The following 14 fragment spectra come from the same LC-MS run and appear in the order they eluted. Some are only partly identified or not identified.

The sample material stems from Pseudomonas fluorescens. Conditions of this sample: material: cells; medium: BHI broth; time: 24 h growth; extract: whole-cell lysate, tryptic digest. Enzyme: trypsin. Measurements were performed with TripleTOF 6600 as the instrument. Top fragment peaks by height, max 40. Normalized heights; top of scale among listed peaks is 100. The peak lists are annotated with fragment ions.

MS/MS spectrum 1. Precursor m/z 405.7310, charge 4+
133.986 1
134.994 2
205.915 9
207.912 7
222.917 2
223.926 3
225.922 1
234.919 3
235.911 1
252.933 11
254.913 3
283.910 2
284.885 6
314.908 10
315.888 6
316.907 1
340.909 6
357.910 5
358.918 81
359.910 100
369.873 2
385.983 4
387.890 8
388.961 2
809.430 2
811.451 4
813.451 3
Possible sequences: no reliable match

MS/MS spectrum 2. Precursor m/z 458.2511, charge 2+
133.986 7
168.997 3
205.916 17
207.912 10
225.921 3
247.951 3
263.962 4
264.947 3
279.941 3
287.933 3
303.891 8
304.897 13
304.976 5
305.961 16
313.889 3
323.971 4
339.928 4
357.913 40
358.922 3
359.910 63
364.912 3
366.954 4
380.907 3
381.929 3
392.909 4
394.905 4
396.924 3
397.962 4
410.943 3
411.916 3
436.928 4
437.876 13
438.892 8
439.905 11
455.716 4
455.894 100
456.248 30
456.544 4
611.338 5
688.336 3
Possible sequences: no peptide assigned

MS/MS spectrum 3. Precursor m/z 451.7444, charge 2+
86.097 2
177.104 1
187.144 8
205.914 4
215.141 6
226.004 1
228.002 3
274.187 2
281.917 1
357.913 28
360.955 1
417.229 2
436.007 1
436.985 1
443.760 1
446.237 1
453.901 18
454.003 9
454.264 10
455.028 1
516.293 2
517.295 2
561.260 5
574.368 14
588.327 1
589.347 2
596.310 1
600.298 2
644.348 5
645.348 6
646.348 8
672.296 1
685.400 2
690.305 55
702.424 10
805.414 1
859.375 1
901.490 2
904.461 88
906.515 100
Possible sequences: none found

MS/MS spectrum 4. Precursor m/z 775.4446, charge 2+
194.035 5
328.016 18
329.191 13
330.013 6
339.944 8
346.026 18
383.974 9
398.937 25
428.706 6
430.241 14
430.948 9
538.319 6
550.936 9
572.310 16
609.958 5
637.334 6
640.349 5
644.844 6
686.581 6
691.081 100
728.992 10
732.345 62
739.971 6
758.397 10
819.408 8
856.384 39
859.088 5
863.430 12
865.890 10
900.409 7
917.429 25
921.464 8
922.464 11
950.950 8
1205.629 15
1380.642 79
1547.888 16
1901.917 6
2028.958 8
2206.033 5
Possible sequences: no reliable match

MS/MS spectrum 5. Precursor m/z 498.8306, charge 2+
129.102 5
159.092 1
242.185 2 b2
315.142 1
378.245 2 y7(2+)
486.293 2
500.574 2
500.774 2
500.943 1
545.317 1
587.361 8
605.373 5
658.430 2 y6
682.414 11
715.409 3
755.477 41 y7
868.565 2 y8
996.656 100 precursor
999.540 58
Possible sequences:
  KLPASVLLR	0.80
  none of these	0.20

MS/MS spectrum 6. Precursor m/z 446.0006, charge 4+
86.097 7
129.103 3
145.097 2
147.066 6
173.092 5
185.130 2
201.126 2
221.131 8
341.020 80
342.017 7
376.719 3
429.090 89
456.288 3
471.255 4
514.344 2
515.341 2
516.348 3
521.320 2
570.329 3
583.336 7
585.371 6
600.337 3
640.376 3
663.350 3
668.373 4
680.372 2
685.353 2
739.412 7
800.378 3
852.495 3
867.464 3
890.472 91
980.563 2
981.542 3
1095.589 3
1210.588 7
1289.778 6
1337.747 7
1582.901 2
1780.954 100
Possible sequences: not identified

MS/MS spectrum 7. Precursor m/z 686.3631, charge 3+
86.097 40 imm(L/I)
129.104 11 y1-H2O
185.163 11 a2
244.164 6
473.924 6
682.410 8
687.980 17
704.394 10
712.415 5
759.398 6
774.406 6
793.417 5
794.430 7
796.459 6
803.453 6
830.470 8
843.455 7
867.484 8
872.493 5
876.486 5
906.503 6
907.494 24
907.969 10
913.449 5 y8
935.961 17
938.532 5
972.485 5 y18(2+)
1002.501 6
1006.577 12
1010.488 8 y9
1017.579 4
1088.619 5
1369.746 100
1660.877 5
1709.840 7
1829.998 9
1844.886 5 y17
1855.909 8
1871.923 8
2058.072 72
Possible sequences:
  IVGELPNPLNPPPGC(cam)AFHK	0.55
  none of these	0.45

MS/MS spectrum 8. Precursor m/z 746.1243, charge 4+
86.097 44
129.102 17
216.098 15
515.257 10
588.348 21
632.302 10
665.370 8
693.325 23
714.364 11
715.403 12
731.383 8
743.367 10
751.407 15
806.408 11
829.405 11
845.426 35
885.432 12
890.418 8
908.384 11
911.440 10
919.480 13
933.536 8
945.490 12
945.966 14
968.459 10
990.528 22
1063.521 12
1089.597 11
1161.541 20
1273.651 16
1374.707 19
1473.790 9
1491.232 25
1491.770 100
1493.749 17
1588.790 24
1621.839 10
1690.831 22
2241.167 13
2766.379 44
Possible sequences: unassigned

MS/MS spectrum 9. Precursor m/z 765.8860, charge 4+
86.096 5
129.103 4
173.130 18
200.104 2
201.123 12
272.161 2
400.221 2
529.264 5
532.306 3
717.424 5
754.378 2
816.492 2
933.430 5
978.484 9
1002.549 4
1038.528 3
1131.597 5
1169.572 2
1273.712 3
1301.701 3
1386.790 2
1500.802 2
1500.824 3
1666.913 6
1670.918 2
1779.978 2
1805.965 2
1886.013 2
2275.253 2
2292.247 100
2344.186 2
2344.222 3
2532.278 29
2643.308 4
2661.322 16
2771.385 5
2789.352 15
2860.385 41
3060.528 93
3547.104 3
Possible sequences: no reliable match

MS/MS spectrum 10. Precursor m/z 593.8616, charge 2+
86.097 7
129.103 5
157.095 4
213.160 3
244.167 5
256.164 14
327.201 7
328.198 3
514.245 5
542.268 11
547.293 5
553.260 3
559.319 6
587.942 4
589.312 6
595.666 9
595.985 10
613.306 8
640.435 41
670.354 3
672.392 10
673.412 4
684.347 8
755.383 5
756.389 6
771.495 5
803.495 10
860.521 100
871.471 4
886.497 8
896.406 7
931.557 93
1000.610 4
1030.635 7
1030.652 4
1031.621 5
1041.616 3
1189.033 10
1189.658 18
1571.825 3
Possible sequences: unknown

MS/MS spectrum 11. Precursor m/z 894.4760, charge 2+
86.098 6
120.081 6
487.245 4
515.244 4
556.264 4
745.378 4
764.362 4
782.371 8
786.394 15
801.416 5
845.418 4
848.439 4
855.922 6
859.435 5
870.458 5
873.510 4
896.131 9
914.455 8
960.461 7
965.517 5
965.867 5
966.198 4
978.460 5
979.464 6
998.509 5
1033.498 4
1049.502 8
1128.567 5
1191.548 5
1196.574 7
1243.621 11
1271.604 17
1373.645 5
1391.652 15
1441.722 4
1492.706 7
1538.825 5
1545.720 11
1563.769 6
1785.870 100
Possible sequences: unidentified

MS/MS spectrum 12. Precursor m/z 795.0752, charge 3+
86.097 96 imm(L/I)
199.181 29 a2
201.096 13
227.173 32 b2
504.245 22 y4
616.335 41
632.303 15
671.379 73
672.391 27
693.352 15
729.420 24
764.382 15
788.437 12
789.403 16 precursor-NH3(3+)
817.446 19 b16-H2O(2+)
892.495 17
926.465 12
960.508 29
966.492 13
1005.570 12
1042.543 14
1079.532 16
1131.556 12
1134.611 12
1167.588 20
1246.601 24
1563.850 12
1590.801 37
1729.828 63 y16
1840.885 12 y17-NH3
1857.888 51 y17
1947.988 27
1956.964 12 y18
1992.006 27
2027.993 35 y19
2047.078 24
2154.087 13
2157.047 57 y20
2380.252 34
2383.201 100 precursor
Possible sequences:
  LLEAVQGALDADGERLLDAEER	0.35
  LIEAVQGALEADGDRLLDAEER	0.15
  none of these	0.50

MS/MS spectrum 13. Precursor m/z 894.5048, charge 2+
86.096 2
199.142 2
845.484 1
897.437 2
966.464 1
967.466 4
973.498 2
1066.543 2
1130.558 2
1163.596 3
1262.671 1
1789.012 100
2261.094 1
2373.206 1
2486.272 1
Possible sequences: not identified

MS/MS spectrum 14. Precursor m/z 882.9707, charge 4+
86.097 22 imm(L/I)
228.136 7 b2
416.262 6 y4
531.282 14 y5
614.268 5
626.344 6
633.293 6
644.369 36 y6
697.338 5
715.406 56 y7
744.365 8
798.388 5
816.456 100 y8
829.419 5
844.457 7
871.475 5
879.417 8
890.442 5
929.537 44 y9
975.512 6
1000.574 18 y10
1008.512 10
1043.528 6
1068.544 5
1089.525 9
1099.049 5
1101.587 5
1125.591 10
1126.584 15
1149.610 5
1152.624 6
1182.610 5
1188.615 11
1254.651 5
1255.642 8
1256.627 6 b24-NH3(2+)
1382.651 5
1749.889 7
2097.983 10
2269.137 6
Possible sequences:
  VQSPVQLGDERVHIGSTPLLDADTALTALDAAVR	0.60
  none of these	0.40